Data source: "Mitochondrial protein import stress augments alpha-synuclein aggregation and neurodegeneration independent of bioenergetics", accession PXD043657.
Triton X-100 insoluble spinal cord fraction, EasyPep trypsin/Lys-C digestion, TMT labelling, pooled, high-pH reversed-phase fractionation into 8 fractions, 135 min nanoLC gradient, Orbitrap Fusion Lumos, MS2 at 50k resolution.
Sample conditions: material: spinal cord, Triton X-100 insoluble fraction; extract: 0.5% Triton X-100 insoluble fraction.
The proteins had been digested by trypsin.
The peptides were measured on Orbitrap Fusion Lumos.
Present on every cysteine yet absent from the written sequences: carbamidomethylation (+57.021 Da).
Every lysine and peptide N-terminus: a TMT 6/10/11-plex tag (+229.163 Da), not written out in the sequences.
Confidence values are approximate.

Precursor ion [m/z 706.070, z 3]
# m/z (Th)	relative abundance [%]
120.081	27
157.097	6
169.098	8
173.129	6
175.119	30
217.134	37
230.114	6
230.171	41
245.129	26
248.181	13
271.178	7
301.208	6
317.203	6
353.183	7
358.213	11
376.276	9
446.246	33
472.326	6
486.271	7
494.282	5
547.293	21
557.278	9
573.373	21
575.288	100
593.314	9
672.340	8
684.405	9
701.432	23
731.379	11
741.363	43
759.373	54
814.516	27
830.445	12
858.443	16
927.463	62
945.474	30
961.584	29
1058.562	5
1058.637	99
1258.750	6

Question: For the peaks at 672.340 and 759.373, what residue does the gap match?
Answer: Taking the difference yields 87.033, in agreement with serine (S), residue mass 87.032.

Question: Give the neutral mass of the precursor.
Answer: It is 2115.188 Da, since (m/z − 1.00728) × 3 gives that value.

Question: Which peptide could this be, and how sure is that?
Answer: SEEPSVSLPFLQTALLR
How sure: 99%

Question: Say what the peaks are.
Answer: imm. F 120.081 | y1 175.119 | PF-CO internal 217.134 | QT internal 230.114 | whole tag 230.171 | PF internal 245.129 | y2-NH3 271.178 | b1 317.203 | LPF internal 358.213 | b2 446.246 | y4 472.326 | PFLQ internal 486.271 | a3 547.293 | b3-H2O 557.278 | y5 573.373 | b3 575.288 | b4 672.340 | y6-NH3 684.405 | y6 701.432 | a5 731.379 | b5-H2O 741.363 | b5 759.373 | y7 814.516 | a6 830.445 | b6 858.443 | b7-H2O 927.463 | b7 945.474 | y8 961.584 | b8 1058.562 | y9 1058.637 | y11 1258.750

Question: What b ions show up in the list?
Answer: b1, b2, b3, b4, b5, b6, b7 and b8.

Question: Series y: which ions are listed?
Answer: y1, y4, y5, y6, y7, y8, y9 and y11.